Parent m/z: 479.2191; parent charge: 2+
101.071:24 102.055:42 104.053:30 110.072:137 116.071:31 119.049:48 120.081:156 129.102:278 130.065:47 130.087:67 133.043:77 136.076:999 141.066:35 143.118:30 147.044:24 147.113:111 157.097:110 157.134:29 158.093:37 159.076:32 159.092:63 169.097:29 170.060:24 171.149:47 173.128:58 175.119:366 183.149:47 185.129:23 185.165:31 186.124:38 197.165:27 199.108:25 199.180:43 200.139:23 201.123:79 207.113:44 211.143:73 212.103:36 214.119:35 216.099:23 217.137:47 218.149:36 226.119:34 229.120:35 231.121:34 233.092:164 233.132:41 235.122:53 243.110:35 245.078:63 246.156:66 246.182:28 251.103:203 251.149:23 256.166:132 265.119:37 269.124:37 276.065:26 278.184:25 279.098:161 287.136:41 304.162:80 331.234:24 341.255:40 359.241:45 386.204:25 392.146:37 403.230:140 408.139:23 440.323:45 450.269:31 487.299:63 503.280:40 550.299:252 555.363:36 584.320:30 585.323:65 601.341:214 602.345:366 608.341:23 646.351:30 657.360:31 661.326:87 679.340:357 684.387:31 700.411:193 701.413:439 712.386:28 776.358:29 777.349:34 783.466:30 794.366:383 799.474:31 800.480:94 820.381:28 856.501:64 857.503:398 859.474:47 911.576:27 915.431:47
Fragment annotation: 175.119 y1 +R; 304.162 y2 +E; 403.230 y3 +V; 550.299 y4 +F; 679.340 y5 +E; 794.366 y6 +D; 279.098 b2 +YD; 408.139 b3 +E; 158.093 y1-NH3; 287.136 y2-NH3; 386.204 y3-NH3; 661.326 y5-H2O; 776.358 y6-H2O; 251.103 a2; 392.146 int(DEF); 102.055 immonium E; 120.081 immonium F; 136.076 immonium Y
Rank 1: YDEFVER - confident, 99%
Mods: none
Molecular formula: C43H60N10O15
Theoretical neutral mass: 956.4240 Da
Matched intensity: 39%
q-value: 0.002
Observed mass: 956.424 Da
Cleavage: one end was not made by the enzyme
Order not fixed by the main ion series: none

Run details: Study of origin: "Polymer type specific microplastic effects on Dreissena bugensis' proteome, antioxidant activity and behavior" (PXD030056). The specimen is from Dreissena rostriformis bugensis. Experimental condition: material: digestive gland. Proteolysis was carried out with trypsin. The instrument in this experiment was Q Exactive HF-X.